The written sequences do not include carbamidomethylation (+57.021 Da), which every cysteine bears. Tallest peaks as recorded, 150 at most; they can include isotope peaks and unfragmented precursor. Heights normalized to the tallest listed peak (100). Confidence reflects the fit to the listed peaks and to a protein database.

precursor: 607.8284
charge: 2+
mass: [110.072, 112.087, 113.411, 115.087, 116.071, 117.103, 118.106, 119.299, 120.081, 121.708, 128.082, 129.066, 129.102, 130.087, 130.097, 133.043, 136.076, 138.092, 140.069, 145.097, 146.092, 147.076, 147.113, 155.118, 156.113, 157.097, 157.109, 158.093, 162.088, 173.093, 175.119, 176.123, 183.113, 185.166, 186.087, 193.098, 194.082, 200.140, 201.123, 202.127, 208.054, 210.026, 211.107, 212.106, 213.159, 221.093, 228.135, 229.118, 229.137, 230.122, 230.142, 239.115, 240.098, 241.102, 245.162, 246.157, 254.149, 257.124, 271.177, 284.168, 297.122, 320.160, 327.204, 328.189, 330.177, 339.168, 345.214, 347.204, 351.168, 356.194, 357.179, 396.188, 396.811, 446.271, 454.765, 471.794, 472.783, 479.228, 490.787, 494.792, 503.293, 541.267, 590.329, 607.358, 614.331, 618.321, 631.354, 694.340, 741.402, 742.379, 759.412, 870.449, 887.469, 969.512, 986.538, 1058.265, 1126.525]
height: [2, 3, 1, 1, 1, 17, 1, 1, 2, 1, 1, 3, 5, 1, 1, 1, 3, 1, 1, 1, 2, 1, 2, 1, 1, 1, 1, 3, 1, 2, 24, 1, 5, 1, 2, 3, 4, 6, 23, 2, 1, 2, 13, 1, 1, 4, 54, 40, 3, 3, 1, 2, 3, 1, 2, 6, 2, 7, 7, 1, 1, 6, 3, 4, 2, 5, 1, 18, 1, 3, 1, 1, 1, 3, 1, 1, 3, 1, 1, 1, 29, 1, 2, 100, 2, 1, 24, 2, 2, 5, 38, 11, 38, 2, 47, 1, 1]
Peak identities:
m/z 175.119: y1
m/z 246.157: y2
m/z 347.204: y3
m/z 446.271: y4
m/z 503.293: y5
m/z 631.354: y6
m/z 759.412: y7
m/z 887.469: y8
m/z 986.538: y9
m/z 228.135: b2
m/z 327.204: b3
m/z 157.109: y1-H2O
m/z 158.093: y1-NH3
m/z 330.177: y3-NH3
m/z 614.331: y6-NH3
m/z 741.402: y7-H2O
m/z 742.379: y7-NH3
m/z 870.449: y8-NH3
m/z 969.512: y9-NH3
m/z 211.107: b2-NH3
m/z 200.140: a2
m/z 129.102: internal-GV-CO
m/z 145.097: internal-TA-CO
m/z 157.097: internal-GV
m/z 173.093: internal-TA
m/z 183.113: internal-VT-H2O
m/z 186.087: internal-QG
m/z 201.123: internal-VT
m/z 257.124: internal-QQ
m/z 356.194: internal-QVQ
m/z 112.087: R-NH3 immonium
m/z 176.123: y1 iso1
m/z 202.127: internal-VT iso1
m/z 229.137: b2 iso1
m/z 230.142: b2 iso2
Sequence: VQVQQQGVTAR selected as M+1 (70%); alternatively VQ(+0.98)VQQQGVTAR (20%)
Precursor neutral mass: 1213.642 Da (M+1 peak)

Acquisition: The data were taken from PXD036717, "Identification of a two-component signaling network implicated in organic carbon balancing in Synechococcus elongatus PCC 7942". The sample under study is from Synechococcus elongatus PCC 7942 = FACHB-805. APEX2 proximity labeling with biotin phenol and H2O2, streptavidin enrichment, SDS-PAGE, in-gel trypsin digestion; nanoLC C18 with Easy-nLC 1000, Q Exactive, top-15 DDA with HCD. Sample conditions: strain: PCC 7942; material: cells; genotype: sucrose export strain (CscB-SPS); extract: streptavidin-enriched biotinylated proteins; comparison: RpaA-APEX2 bait versus parent strain without fusion. The sample was digested using trypsin. The instrument used was Q Exactive. The software merged each recognised isotope cluster into one peak at charge 1.